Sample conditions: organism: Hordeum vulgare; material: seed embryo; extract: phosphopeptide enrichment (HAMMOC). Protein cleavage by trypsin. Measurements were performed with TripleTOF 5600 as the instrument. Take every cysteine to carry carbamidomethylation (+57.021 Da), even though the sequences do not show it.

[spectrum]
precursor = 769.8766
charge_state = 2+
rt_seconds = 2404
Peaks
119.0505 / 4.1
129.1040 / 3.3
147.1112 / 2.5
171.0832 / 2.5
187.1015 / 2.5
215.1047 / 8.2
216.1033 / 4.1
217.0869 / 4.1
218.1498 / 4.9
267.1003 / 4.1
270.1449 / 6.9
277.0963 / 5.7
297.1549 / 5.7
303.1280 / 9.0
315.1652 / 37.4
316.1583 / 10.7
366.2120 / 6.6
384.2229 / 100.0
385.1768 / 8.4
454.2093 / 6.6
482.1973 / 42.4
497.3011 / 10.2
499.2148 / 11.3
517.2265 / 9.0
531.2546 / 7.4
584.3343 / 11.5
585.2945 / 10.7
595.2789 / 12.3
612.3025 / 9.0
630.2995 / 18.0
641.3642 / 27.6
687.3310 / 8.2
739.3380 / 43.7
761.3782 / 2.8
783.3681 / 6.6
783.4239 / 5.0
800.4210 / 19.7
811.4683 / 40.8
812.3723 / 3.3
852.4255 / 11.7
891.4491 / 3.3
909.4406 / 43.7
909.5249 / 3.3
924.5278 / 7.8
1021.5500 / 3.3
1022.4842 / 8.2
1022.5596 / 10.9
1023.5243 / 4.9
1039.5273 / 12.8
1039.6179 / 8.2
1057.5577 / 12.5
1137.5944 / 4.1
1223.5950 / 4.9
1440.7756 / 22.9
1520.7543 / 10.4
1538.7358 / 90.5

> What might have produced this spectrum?
VDTSNLGIGSLPS[+79.9663]AK
Chance of being right: 0.99
Other candidates: n/a

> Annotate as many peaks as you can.
ion	m/z
y1	147.1112
b2	215.1047
y2	218.1498
internal-SNL-18	297.1549
internal-TSN	303.1280
internal-SNL	315.1652
y4-98	384.2229
b4-18	385.1768
y4	482.1973
y5-98	497.3011
b5-18	499.2148
b5	517.2265
y6-98	584.3343
y5	595.2789
y12(2+)	612.3025
b6	630.2995
y7-98	641.3642
b7	687.3310
y7	739.3380
precursor-17(2+)	761.3782
b8	800.4210
y9-98	811.4683
y8	852.4255
y9-18	891.4491
y9	909.4406
b11-18	1039.5273
b11	1057.5577
b12-17	1137.5944
y12	1223.5950
precursor	1538.7358